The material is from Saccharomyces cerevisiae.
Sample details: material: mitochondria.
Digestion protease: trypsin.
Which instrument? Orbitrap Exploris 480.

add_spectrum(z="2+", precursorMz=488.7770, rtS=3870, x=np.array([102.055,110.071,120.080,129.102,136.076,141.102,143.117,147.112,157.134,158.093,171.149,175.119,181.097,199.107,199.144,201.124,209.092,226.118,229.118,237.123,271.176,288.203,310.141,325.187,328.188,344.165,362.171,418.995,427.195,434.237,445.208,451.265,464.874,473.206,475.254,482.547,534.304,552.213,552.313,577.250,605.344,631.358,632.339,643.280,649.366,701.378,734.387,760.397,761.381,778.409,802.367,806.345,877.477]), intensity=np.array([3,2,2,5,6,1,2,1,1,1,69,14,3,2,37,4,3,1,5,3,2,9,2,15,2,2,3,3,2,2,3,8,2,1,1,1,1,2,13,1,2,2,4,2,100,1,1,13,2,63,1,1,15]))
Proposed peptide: VVEPTYIR 0.99
Modified residues: none
Elemental formula: C45H73N11O13
Theoretical neutral mass: 975.5389 Da
Precursor error: +0.5 ppm
Share of listed intensity explained: 89%
Backbone bonds with an ion: 7 of 7
Protein: External NADH-ubiquinone oxidoreductase 2, mitochondrial (NDE2, Q07500)
Organism: Saccharomyces cerevisiae
Peak identities:
y1	175.119
y2	288.203
y3	451.265
y4	552.313
y5	649.366
y5²⁺	325.187
y6	778.409
y7	877.477
b2	199.144
b3	328.188
y1-NH3	158.093
y2-NH3	271.176
y3-NH3	434.237
y4-H2O	534.304
y5-H2O	631.358
y5-NH3	632.339
y6-H2O	760.397
y6-NH3	761.381
a2	171.149
int PT-H2O	181.097
int PT	199.107
int VE-CO	201.124
int VE	229.118
int PTY	362.171
int PTYI	475.254
E immonium	102.055
Y immonium	136.076